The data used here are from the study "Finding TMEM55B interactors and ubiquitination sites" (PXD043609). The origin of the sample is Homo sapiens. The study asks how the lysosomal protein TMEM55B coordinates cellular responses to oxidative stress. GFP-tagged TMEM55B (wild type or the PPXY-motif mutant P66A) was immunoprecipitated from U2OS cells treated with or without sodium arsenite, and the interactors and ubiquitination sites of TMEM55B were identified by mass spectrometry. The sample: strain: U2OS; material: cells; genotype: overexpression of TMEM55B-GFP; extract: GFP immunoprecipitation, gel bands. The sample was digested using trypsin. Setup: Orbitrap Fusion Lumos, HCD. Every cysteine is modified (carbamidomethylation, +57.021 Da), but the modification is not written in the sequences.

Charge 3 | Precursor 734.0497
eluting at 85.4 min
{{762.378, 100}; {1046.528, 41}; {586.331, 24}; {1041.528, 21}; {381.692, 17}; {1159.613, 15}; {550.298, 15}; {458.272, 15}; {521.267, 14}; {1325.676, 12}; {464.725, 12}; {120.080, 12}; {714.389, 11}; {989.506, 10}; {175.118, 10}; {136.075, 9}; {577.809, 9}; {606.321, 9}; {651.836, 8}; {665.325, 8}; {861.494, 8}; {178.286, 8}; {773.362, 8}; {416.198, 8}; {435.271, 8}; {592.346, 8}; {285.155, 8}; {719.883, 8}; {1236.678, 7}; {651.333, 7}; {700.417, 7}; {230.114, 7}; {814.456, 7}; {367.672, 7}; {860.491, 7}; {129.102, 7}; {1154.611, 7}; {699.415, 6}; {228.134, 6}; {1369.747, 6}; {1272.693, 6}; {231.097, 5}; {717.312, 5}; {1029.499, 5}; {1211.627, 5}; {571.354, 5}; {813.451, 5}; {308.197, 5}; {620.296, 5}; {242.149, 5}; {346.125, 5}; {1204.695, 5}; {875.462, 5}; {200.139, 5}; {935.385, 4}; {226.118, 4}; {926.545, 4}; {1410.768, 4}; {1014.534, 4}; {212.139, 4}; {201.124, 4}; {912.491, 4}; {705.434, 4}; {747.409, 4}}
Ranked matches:
1. YRNWNPPLLGNLPDDFLR (confidence 99%)
Chemical formula: C102H150N28O27; Monoisotopic mass: 2199.1225 Da; Explained intensity: 67%; Bonds covered: 13 of 17; Order taken from the database: Y1-W4, F16-L17
Assigned peaks: 120.080 Imm-F; 136.075 Imm-Y; 175.118 y1; 200.139 internal-NL-CO; 228.134 internal-NL; 285.155 internal-LGN; 308.197 internal-PPL; 367.672 b5^2; 381.692 y6^2; 416.198 b6^2; 435.271 y3; 464.725 b7^2; 521.267 b8^2; 550.298 y4; 577.809 b9^2; 592.346 internal-PPLLGN; 606.321 b10^2; 620.296 b4; 665.325 y5; 717.312 b5-NH3; 719.883 b12^2; 762.378 y6; 875.462 y7; 989.506 y8; 1029.499 y9-NH3; 1041.528 b8; 1046.528 y9; 1154.611 b9; 1159.613 y10; 1211.627 b10; 1272.693 y11; 1325.676 b11; 1369.747 y12